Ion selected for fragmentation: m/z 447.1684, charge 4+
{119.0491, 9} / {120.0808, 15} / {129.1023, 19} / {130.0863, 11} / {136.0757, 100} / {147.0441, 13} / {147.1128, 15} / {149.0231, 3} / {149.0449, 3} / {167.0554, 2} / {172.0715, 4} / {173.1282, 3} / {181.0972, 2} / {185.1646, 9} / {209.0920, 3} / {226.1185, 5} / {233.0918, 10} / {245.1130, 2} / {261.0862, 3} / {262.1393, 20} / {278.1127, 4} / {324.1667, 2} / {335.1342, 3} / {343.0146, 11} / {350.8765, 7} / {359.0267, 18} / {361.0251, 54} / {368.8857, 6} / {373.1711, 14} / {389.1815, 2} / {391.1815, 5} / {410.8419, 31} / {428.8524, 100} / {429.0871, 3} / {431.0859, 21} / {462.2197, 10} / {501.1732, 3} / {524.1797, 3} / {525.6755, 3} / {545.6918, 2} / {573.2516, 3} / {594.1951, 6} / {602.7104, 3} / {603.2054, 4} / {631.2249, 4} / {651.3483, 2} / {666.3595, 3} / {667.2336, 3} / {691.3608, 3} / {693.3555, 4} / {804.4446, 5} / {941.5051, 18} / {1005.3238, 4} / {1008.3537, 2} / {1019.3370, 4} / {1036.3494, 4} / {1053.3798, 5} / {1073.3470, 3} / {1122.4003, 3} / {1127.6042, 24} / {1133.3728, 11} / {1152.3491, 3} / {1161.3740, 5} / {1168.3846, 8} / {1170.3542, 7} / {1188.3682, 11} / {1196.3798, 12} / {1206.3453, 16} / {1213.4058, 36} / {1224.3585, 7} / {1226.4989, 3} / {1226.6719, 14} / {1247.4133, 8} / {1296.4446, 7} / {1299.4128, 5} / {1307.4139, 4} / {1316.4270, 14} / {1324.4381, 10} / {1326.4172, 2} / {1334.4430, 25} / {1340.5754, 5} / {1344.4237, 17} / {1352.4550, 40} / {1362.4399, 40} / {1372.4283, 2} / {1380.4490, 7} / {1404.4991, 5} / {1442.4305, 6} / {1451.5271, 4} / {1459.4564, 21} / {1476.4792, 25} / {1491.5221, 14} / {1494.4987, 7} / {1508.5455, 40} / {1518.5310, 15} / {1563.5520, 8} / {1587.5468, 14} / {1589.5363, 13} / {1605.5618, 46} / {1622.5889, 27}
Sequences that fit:
1. YNGVFQEC(cam)C(cam)QAEDK plus a calcium ion in place of two protons (+37.947 Da), site not determined - 90%
Organism: Bos taurus | Precursor neutral mass: 1784.644 Da
Explained peaks: y1+ = 147.11, y2+ = 262.14, y3+ = 391.18, y4+ = 462.22, y10+ = 1352.46, y11+ = 1451.53, y12+ = 1508.55, y13+ = 1622.59, b2+ = 278.11, b3+ = 335.13, b8+ = 1036.35, b9+ = 1196.38, b10+ = 1324.44, y1-H2O+ = 129.10, y1-NH3+ = 130.09, y2-NH3+ = 245.11, y3-H2O+ = 373.17, y5-NH3+ = 573.25, y9-NH3+ = 1188.37, y9-H2O++ = 594.20, y10-H2O+ = 1334.44, y12-NH3+ = 1491.52, y13-NH3+ = 1605.56, b2-NH3+ = 261.09, b10-NH3+ = 1307.41, a8+ = 1008.35, a9+ = 1168.38, a10+ = 1296.44, Imm-F = 120.08, Imm-Y = 136.08

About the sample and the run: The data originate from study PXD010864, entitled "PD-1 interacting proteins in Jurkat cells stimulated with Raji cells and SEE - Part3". The analysed material came from Homo sapiens. The sample: strain: Jurkat T cells with Raji B cells; material: cell lysate; extract: Strep-Tactin affinity purification of PD-1 complexes. Digestion enzyme: trypsin. Recorded on Orbitrap Fusion Lumos. Fragment peaks have been charge-reduced to 1+ wherever their charge could be determined.